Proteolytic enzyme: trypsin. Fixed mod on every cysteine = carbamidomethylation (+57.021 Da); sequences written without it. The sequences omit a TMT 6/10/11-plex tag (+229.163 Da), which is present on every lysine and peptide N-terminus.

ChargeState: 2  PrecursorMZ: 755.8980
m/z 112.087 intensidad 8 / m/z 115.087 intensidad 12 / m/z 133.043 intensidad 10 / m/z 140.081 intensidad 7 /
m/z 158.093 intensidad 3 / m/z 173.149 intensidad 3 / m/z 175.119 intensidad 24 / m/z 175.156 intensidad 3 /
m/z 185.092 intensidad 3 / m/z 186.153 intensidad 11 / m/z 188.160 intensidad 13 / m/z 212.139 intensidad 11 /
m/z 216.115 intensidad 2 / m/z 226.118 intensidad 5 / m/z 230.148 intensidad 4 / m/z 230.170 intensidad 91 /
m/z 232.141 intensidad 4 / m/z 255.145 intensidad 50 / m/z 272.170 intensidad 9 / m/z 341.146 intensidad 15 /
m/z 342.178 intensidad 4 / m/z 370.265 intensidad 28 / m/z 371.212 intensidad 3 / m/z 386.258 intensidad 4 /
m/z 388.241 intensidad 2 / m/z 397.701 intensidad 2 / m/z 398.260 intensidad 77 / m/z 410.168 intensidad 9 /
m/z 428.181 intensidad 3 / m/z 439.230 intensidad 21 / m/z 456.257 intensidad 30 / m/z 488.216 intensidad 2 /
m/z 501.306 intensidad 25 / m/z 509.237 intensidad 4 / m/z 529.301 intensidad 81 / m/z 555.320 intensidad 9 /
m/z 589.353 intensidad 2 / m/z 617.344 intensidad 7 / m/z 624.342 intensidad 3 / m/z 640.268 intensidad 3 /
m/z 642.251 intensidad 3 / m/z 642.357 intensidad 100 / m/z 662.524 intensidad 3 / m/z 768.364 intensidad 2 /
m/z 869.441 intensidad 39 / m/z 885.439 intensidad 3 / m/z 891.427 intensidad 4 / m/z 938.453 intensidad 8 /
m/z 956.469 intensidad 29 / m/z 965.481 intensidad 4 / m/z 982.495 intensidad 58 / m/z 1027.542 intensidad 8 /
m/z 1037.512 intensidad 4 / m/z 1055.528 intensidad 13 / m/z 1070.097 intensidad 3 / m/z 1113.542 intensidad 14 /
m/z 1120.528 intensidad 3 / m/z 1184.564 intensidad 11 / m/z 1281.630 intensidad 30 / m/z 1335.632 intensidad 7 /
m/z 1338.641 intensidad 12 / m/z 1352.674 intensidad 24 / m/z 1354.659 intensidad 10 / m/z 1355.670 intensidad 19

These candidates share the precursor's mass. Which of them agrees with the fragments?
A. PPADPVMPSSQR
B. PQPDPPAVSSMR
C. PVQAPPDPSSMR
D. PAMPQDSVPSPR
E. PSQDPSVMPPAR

PAMPQDSVPSPR, choice D. A count of matched b and y ions gives 2 for A, 2 for B, 2 for C, 14 for D and 2 for E.

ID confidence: 99%
Assignments:
- 112.087: immonium R-NH3
- 158.093: y_1-NH3
- 175.119: y_1
- 185.092: int(PS)
- 226.118: int(PQ)
- 230.170: intact tag
- 255.145: y_2-NH3
- 272.170: y_2
- 341.146: int(PQD)
- 342.178: y_3-NH3
- 370.265: a_2
- 398.260: b_2
- 428.181: int(PQDS)
- 439.230: y_4-NH3
- 456.257: y_4
- 501.306: a_3
- 529.301: b_3
- 555.320: y_5
- 624.342: y_6-H2O
- 642.357: y_6
- 869.441: b_6
- 885.439: y_8
- 938.453: b_7-H2O
- 956.469: b_7
- 965.481: y_9-NH3
- 982.495: y_9
- 1027.542: a_8
- 1055.528: b_8
- 1113.542: y_10
- 1184.564: y_11